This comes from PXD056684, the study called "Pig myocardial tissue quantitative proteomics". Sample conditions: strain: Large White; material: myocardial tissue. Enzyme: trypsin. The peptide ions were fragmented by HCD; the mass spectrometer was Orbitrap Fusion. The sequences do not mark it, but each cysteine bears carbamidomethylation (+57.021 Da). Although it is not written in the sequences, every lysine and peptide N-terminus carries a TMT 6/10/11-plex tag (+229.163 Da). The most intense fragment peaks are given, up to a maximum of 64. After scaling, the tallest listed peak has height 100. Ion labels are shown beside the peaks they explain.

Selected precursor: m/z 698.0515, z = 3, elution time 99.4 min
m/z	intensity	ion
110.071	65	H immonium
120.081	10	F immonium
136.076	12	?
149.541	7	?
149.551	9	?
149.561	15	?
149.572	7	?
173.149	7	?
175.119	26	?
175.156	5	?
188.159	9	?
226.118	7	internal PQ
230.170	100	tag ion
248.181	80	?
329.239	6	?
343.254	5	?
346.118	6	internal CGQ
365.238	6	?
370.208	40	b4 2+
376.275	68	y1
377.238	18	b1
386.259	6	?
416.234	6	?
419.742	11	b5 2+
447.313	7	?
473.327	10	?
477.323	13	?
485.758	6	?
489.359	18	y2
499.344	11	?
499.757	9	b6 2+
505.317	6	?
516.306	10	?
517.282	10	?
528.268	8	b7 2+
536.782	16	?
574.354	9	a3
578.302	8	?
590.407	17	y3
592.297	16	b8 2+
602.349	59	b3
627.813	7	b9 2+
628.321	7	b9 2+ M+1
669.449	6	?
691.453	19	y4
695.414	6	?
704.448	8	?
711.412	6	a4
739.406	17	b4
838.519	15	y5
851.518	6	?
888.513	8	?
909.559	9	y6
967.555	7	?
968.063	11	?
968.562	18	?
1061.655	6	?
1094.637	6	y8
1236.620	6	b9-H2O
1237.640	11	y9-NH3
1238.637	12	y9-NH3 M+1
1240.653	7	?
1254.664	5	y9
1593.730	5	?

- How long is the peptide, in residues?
  14 amino acid residues.

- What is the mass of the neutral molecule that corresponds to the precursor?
  2091.133 Da [(m/z − 1.00728) × 3].

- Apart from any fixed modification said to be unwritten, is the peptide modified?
  No, there is none to report.

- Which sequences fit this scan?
  FPQHVCGQAFTTLK
Certainty: 0.99

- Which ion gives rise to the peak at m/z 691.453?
  The signal at m/z 691.453 corresponds to y4, namely the last 4 residues (TTLK), charge 1+.

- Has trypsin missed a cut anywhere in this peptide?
  Zero.

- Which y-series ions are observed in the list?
  y1, y2, y3, y4, y5, y6, y8 and y9.

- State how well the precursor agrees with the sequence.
  The deviation from the calculated m/z of 698.0520 is -0.7 ppm.